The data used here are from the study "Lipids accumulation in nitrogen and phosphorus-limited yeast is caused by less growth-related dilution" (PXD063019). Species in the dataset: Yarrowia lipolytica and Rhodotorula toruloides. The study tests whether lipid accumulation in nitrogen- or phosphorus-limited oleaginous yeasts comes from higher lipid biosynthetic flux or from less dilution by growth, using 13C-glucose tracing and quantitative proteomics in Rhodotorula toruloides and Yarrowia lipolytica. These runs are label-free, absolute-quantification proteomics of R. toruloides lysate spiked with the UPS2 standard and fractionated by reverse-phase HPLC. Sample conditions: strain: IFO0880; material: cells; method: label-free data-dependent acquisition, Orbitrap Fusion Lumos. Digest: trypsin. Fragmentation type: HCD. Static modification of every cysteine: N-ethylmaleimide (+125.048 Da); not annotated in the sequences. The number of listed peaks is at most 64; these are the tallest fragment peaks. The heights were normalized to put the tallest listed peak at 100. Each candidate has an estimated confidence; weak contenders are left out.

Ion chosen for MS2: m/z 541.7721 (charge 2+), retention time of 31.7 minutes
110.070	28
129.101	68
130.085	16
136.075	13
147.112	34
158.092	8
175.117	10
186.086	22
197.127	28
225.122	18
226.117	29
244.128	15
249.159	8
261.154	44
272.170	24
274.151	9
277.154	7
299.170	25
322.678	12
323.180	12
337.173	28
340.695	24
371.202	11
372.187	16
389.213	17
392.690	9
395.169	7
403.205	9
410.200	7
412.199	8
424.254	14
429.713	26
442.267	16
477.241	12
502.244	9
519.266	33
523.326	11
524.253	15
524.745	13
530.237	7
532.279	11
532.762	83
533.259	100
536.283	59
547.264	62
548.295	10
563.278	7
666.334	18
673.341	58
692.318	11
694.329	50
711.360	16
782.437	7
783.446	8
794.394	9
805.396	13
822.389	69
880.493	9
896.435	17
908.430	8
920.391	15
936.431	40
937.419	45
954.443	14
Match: [-17.0265]-QLGQHFQNK
P(correct): 99%
PTMs: cyclisation to pyroglutamate on the N-terminus | Theoretical neutral mass: 1081.5305 Da | Mass error: -0.8 ppm | Intensity explained: 69% | Bonds covered: 6 of 8 | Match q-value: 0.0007
Matched peaks: 110.070: imm. H; 129.101: y1-18; 130.085: y1-17; 147.112: y1; 158.092: GQ-28 internal; 186.086: GQ internal; 197.127: a2; 225.122: b2; 244.128: y2-17; 261.154: y2; 299.170: LGQ internal; 337.173: y5^2+; 371.202: y3-18; 372.187: y3-17; 389.213: y3; 392.690: y6-17^2+; 410.200: b4; 429.713: y7^2+; 519.266: a5; 530.237: b5-17; 532.762: prec-18^2+; 533.259: prec-17^2+; 536.283: y4; 547.264: b5; 666.334: a6; 673.341: y5; 694.329: b6; 794.394: a7; 822.389: b7; 908.430: a8; 936.431: b8